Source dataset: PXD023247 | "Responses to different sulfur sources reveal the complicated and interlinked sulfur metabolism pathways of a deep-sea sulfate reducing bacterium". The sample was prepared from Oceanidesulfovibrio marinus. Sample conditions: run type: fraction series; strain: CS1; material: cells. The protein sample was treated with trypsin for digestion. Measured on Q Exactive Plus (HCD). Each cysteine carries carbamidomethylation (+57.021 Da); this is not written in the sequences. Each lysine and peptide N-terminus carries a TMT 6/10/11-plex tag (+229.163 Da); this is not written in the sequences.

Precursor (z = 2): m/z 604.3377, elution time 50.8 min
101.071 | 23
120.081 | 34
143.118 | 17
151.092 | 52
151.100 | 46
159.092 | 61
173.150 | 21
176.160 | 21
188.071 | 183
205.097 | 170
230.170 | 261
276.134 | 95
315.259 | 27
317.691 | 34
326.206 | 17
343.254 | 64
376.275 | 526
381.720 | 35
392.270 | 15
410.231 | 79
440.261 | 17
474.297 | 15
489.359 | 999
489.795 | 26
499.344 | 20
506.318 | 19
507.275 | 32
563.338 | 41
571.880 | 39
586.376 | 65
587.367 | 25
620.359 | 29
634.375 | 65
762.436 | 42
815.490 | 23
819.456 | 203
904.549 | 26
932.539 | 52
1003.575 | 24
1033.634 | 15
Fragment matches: 205.097 y1 +W, 276.134 y2 +A, 343.254 b1 +I, 506.318 b2 +Y, 563.338 b3 +G, 634.375 b4 +A, 762.436 b5 +Q, 819.456 b6 +G, 932.539 b7 +L, 1003.575 b8 +A, 315.259 a1, 904.549 a7, 101.071 imm. Q, 159.092 imm. W, 230.170 cleaved tag
What it could be:
1. IYGAQGLAW 99%
Modifications: only the fixed ones
Elemental formula: C55[13C]4H87N12[15N]O14
Monoisotopic mass: 1206.6600 Da
Backbone bonds with an ion: 8 of 8
Taxon: Oceanidesulfovibrio marinus